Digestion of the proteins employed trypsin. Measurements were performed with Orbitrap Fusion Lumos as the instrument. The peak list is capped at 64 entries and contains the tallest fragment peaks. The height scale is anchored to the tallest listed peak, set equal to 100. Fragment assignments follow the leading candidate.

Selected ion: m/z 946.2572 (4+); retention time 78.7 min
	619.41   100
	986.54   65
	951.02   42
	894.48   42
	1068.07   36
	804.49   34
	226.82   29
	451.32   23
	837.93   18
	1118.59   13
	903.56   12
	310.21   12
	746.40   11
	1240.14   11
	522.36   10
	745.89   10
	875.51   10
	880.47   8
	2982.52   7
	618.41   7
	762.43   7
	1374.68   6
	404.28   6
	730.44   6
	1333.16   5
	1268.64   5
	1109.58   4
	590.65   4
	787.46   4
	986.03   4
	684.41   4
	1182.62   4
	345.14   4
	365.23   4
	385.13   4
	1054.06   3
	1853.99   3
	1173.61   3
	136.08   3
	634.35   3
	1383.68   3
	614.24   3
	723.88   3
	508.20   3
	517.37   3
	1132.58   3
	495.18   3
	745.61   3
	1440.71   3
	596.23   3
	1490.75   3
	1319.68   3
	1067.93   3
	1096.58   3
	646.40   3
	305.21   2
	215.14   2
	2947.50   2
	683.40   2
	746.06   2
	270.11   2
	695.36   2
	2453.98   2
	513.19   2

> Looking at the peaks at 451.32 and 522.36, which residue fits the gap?
The step is 71.04; alanine (A) has residue mass 71.04 and matches it.

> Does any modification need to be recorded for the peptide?
The answer is yes: a TMTpro tag on the N-terminus and a TMTpro tag on K30.

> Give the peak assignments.
136.08 Y immonium; 215.14 int(TL); 305.21 intact tag; 310.21 y3++; 345.14 int(TQD); 404.28 b1; 451.32 y1; 508.20 int(YTQD); 517.37 b2; 522.36 y2; 618.41 a3; 619.41 y3; 646.40 b3; 695.36 b10++; 730.44 y4-NH3; 745.89 b11++; 746.40 b11++ isotope; 787.46 y5-NH3; 804.49 y5; 837.93 b13++; 894.48 b14++; 903.56 y6; 951.02 b15++; 986.54 b16++; 1068.07 b17++; 1109.58 b18-H2O++; 1118.59 b18++; 1132.58 b8; 1173.61 b19-H2O++; 1182.62 b19++; 1240.14 b20++; 1268.64 b21++; 1333.16 b22++; 1374.68 b23-H2O++; 1383.68 b23++

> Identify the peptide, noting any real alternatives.
* [TMTpro]-VLENAEGDRTTPSIIAYTQDGETLVGQPAK[TMTpro] (confidence 99%)